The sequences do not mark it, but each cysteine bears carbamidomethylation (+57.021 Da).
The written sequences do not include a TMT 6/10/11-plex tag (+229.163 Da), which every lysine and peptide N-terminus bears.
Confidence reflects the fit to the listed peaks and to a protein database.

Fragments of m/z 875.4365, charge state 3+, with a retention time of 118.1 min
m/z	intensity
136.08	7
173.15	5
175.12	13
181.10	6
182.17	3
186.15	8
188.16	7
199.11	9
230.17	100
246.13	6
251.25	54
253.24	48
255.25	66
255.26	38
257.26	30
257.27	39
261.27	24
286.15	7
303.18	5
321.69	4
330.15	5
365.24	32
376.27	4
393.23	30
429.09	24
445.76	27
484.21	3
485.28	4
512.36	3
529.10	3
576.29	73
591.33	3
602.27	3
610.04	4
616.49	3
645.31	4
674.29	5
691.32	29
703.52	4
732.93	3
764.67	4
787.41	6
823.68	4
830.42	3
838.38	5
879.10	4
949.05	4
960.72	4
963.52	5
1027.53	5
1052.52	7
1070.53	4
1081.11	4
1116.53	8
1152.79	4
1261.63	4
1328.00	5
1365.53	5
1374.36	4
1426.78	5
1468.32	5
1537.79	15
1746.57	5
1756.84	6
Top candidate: YPTMYSDKENVFN(+0.98)CIQR
Confidence in the match: 99%
Alternatives: -
Mods: deamidation on N13
Formula: C110[13C]8H180N26[15N]2O35S2
Order taken from the database: P2-T3, M4-D7, K8-E9, N10-V11, C14-I15
Peak identities: immonium Y = 136.08; y(1) = 175.12; intact tag = 230.17; y(2)-NH3 = 286.15; y(2) = 303.18; int(PTM) = 330.15; a(1) = 365.24; b(1) = 393.23; y(4) = 576.29; b(3) = 591.33; y(5)-NH3 = 674.29; y(5) = 691.32; b(9)++ = 787.41; y(6) = 838.38; y(16)++ = 1116.53; y(10) = 1537.79

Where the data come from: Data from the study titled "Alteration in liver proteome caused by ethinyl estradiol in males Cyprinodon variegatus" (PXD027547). The sample was prepared from Cyprinodon variegatus. Experimental condition: run type: fraction series; material: liver; sex: male; TMT mix: 5 ethinyl estradiol 100 ng/L pools and 5 solvent control (DMSO) pools; time: 7 days exposure. Proteolysis was carried out with trypsin. The data come from LTQ Orbitrap Elite.